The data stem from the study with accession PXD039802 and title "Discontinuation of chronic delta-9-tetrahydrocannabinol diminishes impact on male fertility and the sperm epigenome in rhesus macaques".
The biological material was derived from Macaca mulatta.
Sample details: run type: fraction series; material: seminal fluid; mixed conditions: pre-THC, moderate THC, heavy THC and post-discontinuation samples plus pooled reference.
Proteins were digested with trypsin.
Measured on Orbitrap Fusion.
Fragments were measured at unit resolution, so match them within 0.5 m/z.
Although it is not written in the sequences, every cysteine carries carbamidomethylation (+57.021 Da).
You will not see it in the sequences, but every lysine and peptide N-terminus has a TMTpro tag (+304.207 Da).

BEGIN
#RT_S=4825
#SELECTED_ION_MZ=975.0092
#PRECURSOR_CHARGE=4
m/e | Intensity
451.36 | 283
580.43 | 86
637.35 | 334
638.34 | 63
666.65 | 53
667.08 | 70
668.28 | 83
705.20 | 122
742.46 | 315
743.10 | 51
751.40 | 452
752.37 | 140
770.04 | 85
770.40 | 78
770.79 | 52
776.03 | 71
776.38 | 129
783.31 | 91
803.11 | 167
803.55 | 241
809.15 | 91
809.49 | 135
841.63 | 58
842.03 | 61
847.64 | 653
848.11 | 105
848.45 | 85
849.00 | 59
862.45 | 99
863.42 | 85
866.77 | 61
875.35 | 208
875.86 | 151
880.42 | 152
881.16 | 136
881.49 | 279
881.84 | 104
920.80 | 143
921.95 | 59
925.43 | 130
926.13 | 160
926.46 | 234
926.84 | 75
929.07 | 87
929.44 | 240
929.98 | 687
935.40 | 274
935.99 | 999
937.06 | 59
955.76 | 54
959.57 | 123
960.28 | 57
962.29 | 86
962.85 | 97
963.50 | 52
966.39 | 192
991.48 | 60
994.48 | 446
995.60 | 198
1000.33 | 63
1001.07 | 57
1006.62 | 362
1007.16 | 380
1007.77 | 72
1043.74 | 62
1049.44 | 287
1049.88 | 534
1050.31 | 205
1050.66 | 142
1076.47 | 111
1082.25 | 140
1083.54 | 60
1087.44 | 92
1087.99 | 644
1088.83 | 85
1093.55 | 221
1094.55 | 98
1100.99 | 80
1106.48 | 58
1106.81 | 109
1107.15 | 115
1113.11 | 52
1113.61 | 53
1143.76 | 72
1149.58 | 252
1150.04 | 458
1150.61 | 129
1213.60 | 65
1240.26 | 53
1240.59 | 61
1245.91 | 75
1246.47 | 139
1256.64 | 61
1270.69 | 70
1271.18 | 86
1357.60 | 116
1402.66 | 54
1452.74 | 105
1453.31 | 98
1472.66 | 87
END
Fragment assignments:
451.36 → y1
580.43 → y2
637.35 → y3
751.40 → y4
880.42 → y5
994.48 → y6
1093.55 → y7
1256.64 → y8
1357.60 → y9
1472.66 → y10
925.43 → b6
1083.54 → b8
668.28 → b10^2
783.31 → b12^2
1113.11 → b15^2
742.46 → b15^3
776.38 → b16^3
1270.69 → b18^2
847.64 → b18^3
1402.66 → b20^2
1452.74 → b21^2
1006.62 → b22^3
1049.88 → b23^3
862.45 → y5-H2O
638.34 → y3 isotope
752.37 → y4 isotope
995.60 → y6 isotope
1094.55 → y7 isotope
Peptide: SVTAFDSAHDTEKNLTVDTYVNENGEK (99%)
Modifications: only the fixed ones; Molecular formula: C150[13C]21H269N37[15N]6O59; Calculated mass: 3895.9897 Da; Error: +4.6 ppm; Explained intensity: 34%; Backbone bonds with an ion: 16 of 26; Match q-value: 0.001; Precursor neutral mass: 3896.008 Da; Order not fixed by the main ion series: S1-D6, S7-A8, H9-D10, T11-E12, K13-L15